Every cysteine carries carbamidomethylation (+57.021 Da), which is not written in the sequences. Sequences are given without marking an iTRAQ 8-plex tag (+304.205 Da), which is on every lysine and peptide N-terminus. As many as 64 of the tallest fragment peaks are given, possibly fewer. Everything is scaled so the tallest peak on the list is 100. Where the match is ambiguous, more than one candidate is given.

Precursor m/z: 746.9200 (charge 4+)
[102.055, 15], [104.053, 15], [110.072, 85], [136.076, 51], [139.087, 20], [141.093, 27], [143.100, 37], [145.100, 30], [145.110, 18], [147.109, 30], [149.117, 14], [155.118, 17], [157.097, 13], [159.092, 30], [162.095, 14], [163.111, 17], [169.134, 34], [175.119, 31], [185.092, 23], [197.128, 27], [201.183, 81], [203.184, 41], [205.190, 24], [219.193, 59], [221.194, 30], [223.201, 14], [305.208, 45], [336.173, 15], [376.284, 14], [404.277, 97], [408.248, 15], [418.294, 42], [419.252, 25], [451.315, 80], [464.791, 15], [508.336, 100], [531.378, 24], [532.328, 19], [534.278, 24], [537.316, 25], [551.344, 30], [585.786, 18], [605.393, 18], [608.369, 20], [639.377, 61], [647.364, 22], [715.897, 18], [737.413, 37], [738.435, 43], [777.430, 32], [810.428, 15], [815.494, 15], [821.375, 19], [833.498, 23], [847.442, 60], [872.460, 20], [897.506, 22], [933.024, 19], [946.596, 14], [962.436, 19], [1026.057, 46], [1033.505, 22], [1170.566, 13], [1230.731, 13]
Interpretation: NITLSLVANPSHLEAADPVVMGK [0.99]
Elemental formula: C118[13C]14H222N34[15N]2O39S; Mass error: -3.9 ppm; Matched intensity: 34%; Cleavages seen: 11 of 22; Protein: 2-oxoglutarate dehydrogenase complex component E1 (OGDH, Q02218); Taxon: Homo sapiens; Precursor neutral mass: 2983.651 Da; Order not shown by the fragments: I2-S5, V7-N9, P10-E14, A16-D17, P18-V19
Peaks accounted for: 102.055 E immonium, 104.053 M immonium, 110.072 H immonium, 305.208 cleaved tag, 419.252 b1, 451.315 y1, 508.336 y2, 605.393 a3, 639.377 y3, 738.435 y4, 777.430 y12-NH3++, 815.494 b5-H2O, 833.498 b5, 897.506 b14++, 933.024 b15++, 946.596 b6, 1026.057 b17++, 1230.731 b9

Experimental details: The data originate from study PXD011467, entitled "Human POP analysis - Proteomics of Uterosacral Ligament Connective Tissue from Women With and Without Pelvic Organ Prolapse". Species of origin: Homo sapiens. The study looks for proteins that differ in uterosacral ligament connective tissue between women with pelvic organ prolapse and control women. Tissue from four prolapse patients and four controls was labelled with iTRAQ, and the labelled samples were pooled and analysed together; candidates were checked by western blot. Experimental condition: material: uterosacral ligament connective tissue. The proteins were cleaved with trypsin. Acquisition was done on Q Exactive.